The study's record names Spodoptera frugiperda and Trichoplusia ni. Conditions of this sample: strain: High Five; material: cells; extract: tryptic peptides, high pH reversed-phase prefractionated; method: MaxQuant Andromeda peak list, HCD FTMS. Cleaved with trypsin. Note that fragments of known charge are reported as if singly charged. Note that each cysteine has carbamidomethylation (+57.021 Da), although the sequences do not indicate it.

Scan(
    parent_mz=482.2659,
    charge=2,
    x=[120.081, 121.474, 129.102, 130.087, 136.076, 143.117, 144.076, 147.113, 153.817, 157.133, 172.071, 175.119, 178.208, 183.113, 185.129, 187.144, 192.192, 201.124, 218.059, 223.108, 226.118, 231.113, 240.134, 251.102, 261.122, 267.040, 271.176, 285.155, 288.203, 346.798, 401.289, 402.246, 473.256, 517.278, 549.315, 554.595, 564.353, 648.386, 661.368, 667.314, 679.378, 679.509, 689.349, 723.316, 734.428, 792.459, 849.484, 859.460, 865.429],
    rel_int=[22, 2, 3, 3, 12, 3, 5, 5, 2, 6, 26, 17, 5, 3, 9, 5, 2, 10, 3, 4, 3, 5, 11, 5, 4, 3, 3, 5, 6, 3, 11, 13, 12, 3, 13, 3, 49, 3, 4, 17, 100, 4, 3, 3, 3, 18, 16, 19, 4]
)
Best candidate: NGLDYIIR - high, 99%
Modifications: none
Theoretical neutral mass: 962.5185 Da
Precursor error: -1.3 ppm
Explained intensity: 57%
Cleavages seen: 7 of 7
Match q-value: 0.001
Source protein: protein-serine/threonine phosphatase (LOC113504717, A0A7E5WQA3)
Fragment ions:
  175.119 y1
  288.203 y2
  401.289 y3
  564.353 y4
  679.378 y5
  792.459 y6
  849.484 y7
  172.071 b2
  285.155 b3
  271.176 y2-NH3
  661.368 y5-H2O
  144.076 a2
  473.256 precursor-H2O 2+
  136.076 Y immonium